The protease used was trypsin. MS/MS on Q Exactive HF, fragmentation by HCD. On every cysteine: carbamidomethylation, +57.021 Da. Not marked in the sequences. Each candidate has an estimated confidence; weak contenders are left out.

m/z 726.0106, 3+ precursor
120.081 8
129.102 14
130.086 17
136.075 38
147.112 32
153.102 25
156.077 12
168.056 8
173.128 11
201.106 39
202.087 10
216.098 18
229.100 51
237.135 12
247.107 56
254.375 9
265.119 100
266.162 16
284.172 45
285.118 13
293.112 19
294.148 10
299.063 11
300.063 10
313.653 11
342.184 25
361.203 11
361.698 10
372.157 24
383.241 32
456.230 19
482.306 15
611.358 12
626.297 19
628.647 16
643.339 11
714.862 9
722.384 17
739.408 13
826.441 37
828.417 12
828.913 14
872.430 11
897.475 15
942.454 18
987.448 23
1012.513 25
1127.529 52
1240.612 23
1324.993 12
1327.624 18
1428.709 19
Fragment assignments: 147.112: y1 +K | 284.172: y2 +H | 383.241: y3 +V | 482.306: y4 +V | 611.358: y5 +E | 739.408: y6 +Q | 826.441: y7 +S | 897.475: y8 +A | 1012.513: y9 +D | 1127.529: y10 +D | 1240.612: y11 +L | 1327.624: y12 +S | 1428.709: y13 +T | 714.862: y13(2+) | 828.417: y15(2+) +LN | 942.454: y17(2+) +PM | 293.112: b2 +EY | 129.102: y1-18 | 130.086: y1-17 | 266.162: y2-18 | 722.384: y6-17 | 361.203: y6-18(2+) | 361.698: y6-17(2+) | 372.157: b3-18 | 265.119: a2 | 201.106: PM-28 internal | 216.098: NT internal | 229.100: PM internal | 237.135: VH internal | 342.184: PML internal | 456.230: PMLN internal | 136.075: imm(Y) | 828.913: y15(2+) M+1
Leading candidate: EYPMLNTSLDDASQEVVHK
Probability: 99%
Alternative assignments: none
Chemical formula: C93H146N24O34S; Calculated mass: 2175.0154 Da; Matched intensity: 74%; Precursor neutral mass: 2175.010 Da